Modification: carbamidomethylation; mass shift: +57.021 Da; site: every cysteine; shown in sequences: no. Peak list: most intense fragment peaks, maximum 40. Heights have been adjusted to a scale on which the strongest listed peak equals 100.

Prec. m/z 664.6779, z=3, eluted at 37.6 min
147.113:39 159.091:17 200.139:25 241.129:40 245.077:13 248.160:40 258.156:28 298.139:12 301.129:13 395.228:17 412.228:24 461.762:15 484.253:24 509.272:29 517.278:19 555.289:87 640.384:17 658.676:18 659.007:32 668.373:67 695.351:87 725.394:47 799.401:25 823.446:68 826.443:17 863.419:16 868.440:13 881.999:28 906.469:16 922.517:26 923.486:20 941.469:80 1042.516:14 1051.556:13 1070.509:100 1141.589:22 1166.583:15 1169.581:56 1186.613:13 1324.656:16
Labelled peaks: y1 (147.113), y2 (248.160), y3 (395.228), y4 (509.272), y5 (695.351), y6 (823.446), y6^2 (412.228), y7 (922.517), y7^2 (461.762), y8 (1051.556), y9 (1166.583), y11 (1324.656), b2 (258.156), b4 (484.253), b5 (555.289), b6 (668.373), b7 (725.394), b8 (826.443), b9 (941.469), b10 (1070.509), b11 (1169.581), b14^2 (799.401), y8-H2O^2 (517.278), b2-NH3 (241.129), a10 (1042.516), a11 (1141.589), p-H2O^3 (658.676), p-NH3^3 (659.007), internal DE (245.077), internal PEA (298.139), internal WN (301.129), W immonium (159.091)
Best candidate: TRPEAIGTDEVKWNFTK (almost certain)
Modified residues: none
Formula: C89H138N24O28
Calculated monoisotopic mass: 1991.0112 Da
Error: +0.3 ppm
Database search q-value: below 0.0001
Source protein: Glutathione peroxidase (btuE, Q0RPU4)
Organism: Frankia alni
Stretches of unproven order: T1-R2, P3-E4

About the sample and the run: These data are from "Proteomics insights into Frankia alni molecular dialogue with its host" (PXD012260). The sample was obtained from Frankia alni ACN14a. Sample details: strain: ACN14a. Proteolytic enzyme: trypsin. Analysis was carried out on Q Exactive.